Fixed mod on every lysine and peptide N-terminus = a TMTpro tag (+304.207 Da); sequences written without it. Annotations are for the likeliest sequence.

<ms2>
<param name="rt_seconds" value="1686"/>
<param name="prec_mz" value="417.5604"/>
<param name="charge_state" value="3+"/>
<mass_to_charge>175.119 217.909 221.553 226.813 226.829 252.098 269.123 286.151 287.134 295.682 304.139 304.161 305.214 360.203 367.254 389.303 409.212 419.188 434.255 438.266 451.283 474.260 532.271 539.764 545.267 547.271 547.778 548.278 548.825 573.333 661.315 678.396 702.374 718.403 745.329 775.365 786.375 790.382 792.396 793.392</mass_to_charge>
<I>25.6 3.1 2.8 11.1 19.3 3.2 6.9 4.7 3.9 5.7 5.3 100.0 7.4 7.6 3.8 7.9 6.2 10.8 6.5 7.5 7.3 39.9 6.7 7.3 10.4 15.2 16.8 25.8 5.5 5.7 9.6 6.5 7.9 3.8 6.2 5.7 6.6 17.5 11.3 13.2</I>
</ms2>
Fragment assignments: [(175.119, "y1 +R"), (304.161, "y2 +E"), (419.188, "y3 +D"), (532.271, "y4 +L"), (661.315, "y5 +E"), (409.212, "y6^2+ +R"), (434.255, "b1 +E"), (295.682, "b2^2+ +R"), (360.203, "b3^2+ +E"), (474.260, "b5^2+ +LD"), (286.151, "y2-H2O"), (287.134, "y2-NH3"), (573.333, "b2-NH3"), (702.374, "b3-NH3"), (305.214, "intact tag")]
Peptide candidates:
  ERELDER, 99%
Elemental formula: C45[13C]7H88N14[15N]2O19
Precursor error: +0.5 ppm
Intensity explained: 52%
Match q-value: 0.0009
Precursor neutral mass: 1249.659 Da
Order taken from the database: none

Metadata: enzyme=trypsin. Measured on Orbitrap Fusion Lumos.